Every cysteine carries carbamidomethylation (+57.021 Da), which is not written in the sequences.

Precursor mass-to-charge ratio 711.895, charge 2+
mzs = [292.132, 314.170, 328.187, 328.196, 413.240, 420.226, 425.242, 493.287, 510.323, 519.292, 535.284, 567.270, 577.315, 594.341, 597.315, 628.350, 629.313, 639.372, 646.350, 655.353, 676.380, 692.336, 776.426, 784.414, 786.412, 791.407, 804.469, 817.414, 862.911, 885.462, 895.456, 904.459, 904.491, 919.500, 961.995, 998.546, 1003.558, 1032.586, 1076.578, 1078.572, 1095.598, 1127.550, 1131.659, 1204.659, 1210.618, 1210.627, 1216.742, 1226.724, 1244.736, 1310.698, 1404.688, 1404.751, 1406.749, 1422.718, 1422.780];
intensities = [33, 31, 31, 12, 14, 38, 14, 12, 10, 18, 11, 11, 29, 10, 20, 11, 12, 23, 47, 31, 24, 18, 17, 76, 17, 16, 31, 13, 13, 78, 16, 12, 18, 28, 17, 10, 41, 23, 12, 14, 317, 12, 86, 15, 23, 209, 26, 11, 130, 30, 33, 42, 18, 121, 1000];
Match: LVDPLTHQVKIC
Assignment confidence: uncertain, 50%
Other candidates: LVDPLTHQVKLC, uncertain, 50%
These differ only by I and L, which have the same mass.
Measured neutral mass: 1421.775 Da
Assignments (top candidate): 292.132 (y2), 328.187 (b3), 420.226 (y3), 425.242 (b4), 493.287 (internal HQVK), 519.292 (y4), 639.372 (b6), 646.350 (y11-H2O 2+), 655.353 (y11 2+), 676.380 (internal PLTHQV), 776.426 (b7), 784.414 (y6), 885.462 (y7), 904.491 (b8), 998.546 (y8), 1003.558 (b9), 1078.572 (y9-NH3), 1095.598 (y9), 1131.659 (b10), 1210.627 (y10), 1216.742 (a11), 1226.724 (b11-H2O), 1244.736 (b11), 1422.780 (prec)

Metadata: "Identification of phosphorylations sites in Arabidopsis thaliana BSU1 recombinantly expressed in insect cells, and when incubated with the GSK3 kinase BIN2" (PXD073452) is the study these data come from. The sample comes from Arabidopsis thaliana. Digestion enzyme: chymotrypsin.